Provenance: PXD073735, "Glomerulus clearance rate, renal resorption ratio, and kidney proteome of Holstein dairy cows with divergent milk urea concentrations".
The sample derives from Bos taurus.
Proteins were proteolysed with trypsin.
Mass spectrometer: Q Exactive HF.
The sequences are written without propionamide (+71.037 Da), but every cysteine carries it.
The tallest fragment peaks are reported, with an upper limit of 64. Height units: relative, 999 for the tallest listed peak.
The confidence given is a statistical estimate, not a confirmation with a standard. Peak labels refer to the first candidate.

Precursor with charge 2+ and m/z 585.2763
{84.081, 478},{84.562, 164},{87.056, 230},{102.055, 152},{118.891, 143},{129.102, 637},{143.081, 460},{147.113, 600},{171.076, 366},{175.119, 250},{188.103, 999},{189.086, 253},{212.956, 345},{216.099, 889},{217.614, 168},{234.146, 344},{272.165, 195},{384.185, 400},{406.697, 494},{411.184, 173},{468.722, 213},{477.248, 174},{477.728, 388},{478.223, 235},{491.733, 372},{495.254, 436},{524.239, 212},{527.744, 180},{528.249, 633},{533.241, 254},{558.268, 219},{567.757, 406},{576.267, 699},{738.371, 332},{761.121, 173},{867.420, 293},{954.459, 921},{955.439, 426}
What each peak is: y1 +K (147.113) | y2 +S (234.146) | y4 +FN (495.254) | y6 +DK (738.371) | y7 +E (867.420) | y8 +S (954.459) | y8^2 (477.728) | y9^2 +T (528.249) | b2 +NT (216.099) | y1-H2O (129.102) | y4-H2O (477.248) | y4-NH3 (478.223) | y8-H2O^2 (468.722) | a1 (87.056) | a2 (188.103) | p-H2O^2 (576.267) | TS-H2O internal (171.076) | TS internal (189.086) | immonium K-NH3 (84.081) | immonium E (102.055)
Hits:
* NTSEDKFNSK (confident)
Mods: none
Chemical formula: C48H76N14O20
Calculated mass: 1168.5360 Da
Precursor mass error: +1.7 ppm
Share of listed intensity explained: 65%
Bonds covered: 7 of 9
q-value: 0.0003
From protein: non-specific serine/threonine protein kinase (SLK, G3X696)
Position in protein: 370-379
Observed mass: 1168.538 Da